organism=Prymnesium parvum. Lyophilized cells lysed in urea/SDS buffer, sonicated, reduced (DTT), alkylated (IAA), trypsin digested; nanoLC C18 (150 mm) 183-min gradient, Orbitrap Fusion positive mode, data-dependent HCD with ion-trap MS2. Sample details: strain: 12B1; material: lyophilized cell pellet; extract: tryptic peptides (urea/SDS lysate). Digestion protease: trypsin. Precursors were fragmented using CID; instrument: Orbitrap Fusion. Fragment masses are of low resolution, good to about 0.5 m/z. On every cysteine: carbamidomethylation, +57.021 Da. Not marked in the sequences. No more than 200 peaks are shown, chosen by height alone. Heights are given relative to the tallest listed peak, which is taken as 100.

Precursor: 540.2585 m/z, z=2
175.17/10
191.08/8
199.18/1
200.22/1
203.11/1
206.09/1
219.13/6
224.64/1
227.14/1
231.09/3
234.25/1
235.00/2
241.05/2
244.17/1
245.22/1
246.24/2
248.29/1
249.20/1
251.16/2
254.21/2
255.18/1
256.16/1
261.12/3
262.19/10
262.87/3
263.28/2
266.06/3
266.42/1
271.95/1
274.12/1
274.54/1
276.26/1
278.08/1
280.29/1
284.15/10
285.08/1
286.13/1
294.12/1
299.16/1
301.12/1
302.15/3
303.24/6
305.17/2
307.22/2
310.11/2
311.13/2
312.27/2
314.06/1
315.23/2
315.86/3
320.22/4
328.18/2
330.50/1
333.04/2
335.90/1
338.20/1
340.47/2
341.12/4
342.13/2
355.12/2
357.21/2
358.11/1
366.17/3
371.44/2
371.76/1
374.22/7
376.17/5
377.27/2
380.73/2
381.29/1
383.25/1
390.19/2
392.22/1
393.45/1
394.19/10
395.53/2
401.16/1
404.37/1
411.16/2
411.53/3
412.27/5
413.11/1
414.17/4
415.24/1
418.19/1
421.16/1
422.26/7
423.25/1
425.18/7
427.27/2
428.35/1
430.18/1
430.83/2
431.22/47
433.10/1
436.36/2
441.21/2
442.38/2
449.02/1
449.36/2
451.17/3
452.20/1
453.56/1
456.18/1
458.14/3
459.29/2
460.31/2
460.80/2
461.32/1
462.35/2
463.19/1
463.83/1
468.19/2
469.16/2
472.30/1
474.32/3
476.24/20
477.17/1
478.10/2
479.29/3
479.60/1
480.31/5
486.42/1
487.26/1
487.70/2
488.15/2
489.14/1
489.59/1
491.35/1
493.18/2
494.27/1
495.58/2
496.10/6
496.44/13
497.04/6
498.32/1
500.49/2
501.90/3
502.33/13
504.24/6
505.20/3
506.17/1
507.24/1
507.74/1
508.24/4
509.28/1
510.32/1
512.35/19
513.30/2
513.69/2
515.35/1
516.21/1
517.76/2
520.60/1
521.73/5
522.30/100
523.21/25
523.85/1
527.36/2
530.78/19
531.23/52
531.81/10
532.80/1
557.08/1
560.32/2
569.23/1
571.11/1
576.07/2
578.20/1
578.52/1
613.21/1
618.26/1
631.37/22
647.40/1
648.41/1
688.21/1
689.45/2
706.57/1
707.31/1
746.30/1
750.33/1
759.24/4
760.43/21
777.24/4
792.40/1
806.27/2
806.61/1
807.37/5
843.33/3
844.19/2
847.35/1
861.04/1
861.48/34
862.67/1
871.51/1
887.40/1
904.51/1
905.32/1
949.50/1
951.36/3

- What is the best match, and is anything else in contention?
  SMTEEQAKR
ID confidence: 0.99

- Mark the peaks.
  175.17 y1 | 191.08 a2 | 219.13 b2 | 302.15 b3-18 | 303.24 y2 | 320.22 b3 | 374.22 y3 | 431.22 y7^2+ or b4-18 | 502.33 y4 | 531.23 p-18^2+ | 560.32 b5-18 | 631.37 y5 | 759.24 b7-18 | 760.43 y6 | 777.24 b7 | 861.48 y7 | 862.67 y7 iso1